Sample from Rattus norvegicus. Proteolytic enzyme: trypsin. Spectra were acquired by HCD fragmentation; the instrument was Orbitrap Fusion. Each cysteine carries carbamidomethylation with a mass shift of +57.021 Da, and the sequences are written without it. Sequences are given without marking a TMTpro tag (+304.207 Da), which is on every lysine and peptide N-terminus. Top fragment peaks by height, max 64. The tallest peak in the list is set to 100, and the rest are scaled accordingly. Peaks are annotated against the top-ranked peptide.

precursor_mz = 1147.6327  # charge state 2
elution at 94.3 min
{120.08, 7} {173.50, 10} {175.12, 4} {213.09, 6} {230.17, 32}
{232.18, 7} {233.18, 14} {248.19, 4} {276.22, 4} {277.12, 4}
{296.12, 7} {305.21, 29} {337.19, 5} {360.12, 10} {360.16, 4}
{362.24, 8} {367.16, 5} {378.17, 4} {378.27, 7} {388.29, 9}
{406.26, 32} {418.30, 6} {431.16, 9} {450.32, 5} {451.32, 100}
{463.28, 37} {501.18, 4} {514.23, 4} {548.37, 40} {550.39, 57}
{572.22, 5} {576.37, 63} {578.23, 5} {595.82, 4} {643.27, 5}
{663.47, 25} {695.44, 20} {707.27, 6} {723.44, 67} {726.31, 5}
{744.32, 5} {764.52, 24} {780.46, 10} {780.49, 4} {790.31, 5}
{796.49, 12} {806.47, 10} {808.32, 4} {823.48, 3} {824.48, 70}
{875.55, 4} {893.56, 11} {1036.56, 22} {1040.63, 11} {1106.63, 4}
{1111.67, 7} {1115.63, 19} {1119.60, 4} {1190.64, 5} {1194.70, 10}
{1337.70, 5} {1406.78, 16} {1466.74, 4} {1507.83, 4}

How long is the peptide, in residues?
15 residues in total.

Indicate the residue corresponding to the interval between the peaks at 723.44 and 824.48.
The spacing comes out at 101.04. That corresponds to threonine (T), residue mass 101.05.

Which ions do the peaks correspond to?
451.32 y1, 550.39 y2, 663.47 y3, 764.52 y4, 893.56 y5, 1040.63 y6, 1111.67 y7, 406.26 b1, 463.28 b2, 576.37 b3, 723.44 b4, 824.48 b5, 1036.56 b7, 875.55 y5-H2O, 1194.70 y8-CH4SO, 1406.78 y10-CH4SO, 1507.83 y11-CH4SO, 806.47 b5-H2O, 1119.60 b8-CH4SO, 1190.64 b9-CH4SO, 1337.70 b10-CH4SO, 1466.74 b11-CH4SO, 378.27 a1, 548.37 a3, 695.44 a4, 796.49 a5, 1115.63 precursor-CH4SO++, 213.09 internal PD, 277.12 internal FE, 360.12 internal PDM[+15.9949], 360.16 internal FET-H2O, 378.17 internal FET, 431.16 internal PDM[+15.9949]A, 578.23 internal PDM[+15.9949]AF, 707.27 internal PDM[+15.9949]AFE, 120.08 F immonium, 305.21 cleaved tag

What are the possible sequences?
TGLFTPDM[+15.9949]AFETIVK
Certainty: very high, 99%